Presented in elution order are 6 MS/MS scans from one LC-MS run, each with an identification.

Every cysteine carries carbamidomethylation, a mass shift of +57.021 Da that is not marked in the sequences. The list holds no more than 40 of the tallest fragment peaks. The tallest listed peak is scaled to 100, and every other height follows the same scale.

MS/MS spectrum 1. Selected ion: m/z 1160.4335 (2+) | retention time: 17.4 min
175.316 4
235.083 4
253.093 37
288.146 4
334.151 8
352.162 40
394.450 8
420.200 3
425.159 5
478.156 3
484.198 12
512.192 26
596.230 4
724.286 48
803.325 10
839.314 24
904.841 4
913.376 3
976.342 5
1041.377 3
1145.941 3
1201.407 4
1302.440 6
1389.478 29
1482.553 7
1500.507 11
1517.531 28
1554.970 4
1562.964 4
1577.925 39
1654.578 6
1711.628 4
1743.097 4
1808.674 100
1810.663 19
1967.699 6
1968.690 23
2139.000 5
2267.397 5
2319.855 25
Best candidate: DHVCPGHQSTCSDDQTCCR (firm)
Chemical formula: C86H134N32O36S4 | Monoisotopic mass: 2318.8521 Da
Fragment ions:
235.083,b2-H2O
253.093,b2
334.151,b3-H2O
352.162,b3
420.200,internal PGHQ
478.156,y3-NH3
484.198,a4
512.192,b4
596.230,y4
724.286,y5
803.325,b7
839.314,y6
904.841,y15++
913.376,b8-H2O
976.342,y16-NH3++
1041.377,y8
1201.407,y9
1302.440,y10
1389.478,y11
1500.507,y12-NH3
1517.531,y12
1654.578,y13
1711.628,y14
1808.674,y15
1967.699,b17-H2O
1968.690,y16
2319.855,precursor

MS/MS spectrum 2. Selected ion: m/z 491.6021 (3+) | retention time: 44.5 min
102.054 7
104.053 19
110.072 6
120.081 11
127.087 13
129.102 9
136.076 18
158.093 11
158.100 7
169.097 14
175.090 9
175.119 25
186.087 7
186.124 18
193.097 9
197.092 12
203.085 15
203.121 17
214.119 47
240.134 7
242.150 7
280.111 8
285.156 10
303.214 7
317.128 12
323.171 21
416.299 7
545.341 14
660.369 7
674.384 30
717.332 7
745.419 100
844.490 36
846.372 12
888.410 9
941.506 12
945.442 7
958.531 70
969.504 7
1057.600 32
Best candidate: VNAMVNVAEELKR (firm)
Chemical formula: C62H109N19O20S | Monoisotopic mass: 1471.7817 Da
Fragment ions:
102.054,immonium E
104.053,immonium M
158.093,y1-NH3
175.090,internal AM-CO
175.119,y1
186.087,internal NA
186.124,a2
197.092,b2-NH3
203.085,internal AM
214.119,b2
285.156,b3
303.214,y2
317.128,internal NAM
416.299,y3
545.341,y4
674.384,y5
745.419,y6
844.490,y7
941.506,y8-NH3
958.531,y8
1057.600,y9

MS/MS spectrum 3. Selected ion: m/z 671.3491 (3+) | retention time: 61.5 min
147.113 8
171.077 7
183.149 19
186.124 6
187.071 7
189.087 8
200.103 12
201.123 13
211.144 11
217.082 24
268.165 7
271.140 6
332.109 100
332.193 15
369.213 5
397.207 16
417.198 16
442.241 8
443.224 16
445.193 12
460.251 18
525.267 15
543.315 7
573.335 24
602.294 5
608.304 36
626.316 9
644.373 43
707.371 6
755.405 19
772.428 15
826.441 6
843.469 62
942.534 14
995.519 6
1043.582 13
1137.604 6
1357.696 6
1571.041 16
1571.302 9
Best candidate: TDDIPLGEQTVAQAIQNAK (firm)
Chemical formula: C85H142N24O32 | Monoisotopic mass: 2011.0222 Da
Fragment ions:
147.113,y1
183.149,internal IP-CO
187.071,internal GE
189.087,a2
200.103,internal AQ
201.123,y2-NH3
211.144,internal IP
217.082,b2
268.165,internal PLG
271.140,internal AQA
332.109,b3
332.193,y3
397.207,internal PLGE
417.198,a4
442.241,y4-H2O
443.224,y4-NH3
445.193,b4
460.251,y4
525.267,internal PLGEQ
573.335,y5
626.316,internal PLGEQT
644.373,y6
755.405,y7-NH3
772.428,y7
826.441,y8-NH3
843.469,y8
942.534,y9
1043.582,y10
1357.696,y13

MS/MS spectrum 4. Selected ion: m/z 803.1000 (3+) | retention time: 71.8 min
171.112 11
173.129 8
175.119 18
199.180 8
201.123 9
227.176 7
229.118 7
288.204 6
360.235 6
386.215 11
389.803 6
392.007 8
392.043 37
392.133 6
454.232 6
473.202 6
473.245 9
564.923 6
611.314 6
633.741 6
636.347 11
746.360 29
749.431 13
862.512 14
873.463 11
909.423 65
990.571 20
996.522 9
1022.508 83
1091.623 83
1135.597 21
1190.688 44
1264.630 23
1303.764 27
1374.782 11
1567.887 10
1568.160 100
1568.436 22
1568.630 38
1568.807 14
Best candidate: SSSNLTVETNALVTQILFEGKR (good)
Chemical formula: C104H175N29O36 | Monoisotopic mass: 2406.2755 Da
Fragment ions:
175.119,y1
360.235,y3
636.347,y5
749.431,y6
862.512,y7
990.571,y8
1091.623,y9
1190.688,y10
1303.764,y11
Likely also present: GLATEILYCLSPNR, 2+, precursor 803.92. Ions: b2 171.112, y3 386.215, y4 473.245, y6 746.360, y7 909.423, y8 1022.508, y9 1135.597, y10 1264.630

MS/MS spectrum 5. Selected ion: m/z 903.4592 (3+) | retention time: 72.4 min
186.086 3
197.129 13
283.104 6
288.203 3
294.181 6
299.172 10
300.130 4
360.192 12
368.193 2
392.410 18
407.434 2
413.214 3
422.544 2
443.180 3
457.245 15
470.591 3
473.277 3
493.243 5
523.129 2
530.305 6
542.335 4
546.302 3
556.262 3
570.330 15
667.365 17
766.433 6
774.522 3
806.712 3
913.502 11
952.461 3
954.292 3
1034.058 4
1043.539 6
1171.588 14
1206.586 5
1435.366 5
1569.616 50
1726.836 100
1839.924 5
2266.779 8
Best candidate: LGQNPPVYLPSEEIEEFVHQNIR (good)
Chemical formula: C122H186N32O38 | Monoisotopic mass: 2707.3606 Da
Fragment ions:
186.086,internal GQ
197.129,internal PV
288.203,y2
294.181,internal PPV
299.172,b3
300.130,internal GQN
360.192,internal PVY
413.214,b4
443.180,internal PSEE
457.245,internal PPVY
473.277,internal PVYL
493.243,b5-NH3
530.305,y4
556.262,internal PSEEI
570.330,internal PPVYL
667.365,y5
766.433,y6
913.502,y7
1171.588,y9
1726.836,y14
1839.924,y15

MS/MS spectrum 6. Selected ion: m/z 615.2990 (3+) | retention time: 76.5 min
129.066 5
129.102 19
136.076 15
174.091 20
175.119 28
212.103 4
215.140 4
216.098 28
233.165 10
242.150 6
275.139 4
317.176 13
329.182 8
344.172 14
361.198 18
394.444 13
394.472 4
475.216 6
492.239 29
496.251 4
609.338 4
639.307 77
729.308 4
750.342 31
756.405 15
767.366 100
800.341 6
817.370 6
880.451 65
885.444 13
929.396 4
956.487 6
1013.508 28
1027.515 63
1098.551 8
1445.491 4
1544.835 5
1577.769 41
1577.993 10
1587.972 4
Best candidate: TNLTDNSAFLQFMWR (firm)
Chemical formula: C83H122N22O24S | Monoisotopic mass: 1842.8723 Da
Fragment ions:
175.119,y1
215.140,internal LT
216.098,b2
242.150,internal LQ
329.182,b3
344.172,y2-NH3
361.198,y2
475.216,y3-NH3
492.239,y3
639.307,y4
729.308,b7-NH3
750.342,y5-NH3
767.366,y5
800.341,b8-NH3
817.370,b8
880.451,y6
1027.515,y7
1098.551,y8

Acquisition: Taxon: Schistosoma mansoni. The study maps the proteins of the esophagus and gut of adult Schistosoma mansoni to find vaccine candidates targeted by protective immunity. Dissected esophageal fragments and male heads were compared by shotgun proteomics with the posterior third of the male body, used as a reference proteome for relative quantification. The sample: material: esophageal fragment; time: adult, 45 days after mouse infection. Digestion: trypsin.